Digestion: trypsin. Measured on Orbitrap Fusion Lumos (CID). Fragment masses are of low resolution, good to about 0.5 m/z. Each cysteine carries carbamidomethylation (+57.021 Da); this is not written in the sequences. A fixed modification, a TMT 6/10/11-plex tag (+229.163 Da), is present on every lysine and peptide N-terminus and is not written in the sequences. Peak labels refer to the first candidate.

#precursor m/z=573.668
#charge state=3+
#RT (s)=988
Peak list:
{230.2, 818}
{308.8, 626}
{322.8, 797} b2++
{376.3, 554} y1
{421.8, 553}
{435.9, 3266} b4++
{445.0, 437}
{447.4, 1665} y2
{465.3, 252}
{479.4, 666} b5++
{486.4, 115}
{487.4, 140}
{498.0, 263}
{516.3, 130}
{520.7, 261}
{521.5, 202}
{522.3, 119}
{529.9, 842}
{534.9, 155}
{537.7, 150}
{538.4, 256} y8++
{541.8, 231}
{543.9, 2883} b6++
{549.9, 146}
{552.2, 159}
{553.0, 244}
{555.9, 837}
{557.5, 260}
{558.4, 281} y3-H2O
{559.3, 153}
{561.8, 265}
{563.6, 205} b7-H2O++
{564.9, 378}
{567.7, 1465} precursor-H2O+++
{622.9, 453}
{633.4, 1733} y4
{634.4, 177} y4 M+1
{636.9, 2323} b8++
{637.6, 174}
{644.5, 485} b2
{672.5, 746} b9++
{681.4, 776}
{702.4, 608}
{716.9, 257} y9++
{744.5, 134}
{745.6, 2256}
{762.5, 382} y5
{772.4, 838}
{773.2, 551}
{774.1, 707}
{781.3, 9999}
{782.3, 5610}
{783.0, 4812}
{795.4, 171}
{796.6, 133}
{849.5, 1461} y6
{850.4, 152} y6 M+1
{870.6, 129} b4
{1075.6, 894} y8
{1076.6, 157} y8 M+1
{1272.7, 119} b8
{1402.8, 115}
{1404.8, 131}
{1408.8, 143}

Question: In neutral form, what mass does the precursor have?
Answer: Mass (neutral) 1717.982 Da, computed as (m/z − 1.00728) × 3.

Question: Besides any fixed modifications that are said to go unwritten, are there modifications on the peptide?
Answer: No, none to report.

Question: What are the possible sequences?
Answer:
1. GKPESEGEAK - 99%

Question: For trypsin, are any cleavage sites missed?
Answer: Missed sites: 0.

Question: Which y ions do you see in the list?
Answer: y1, y2, y4, y5, y6, y8 and y9.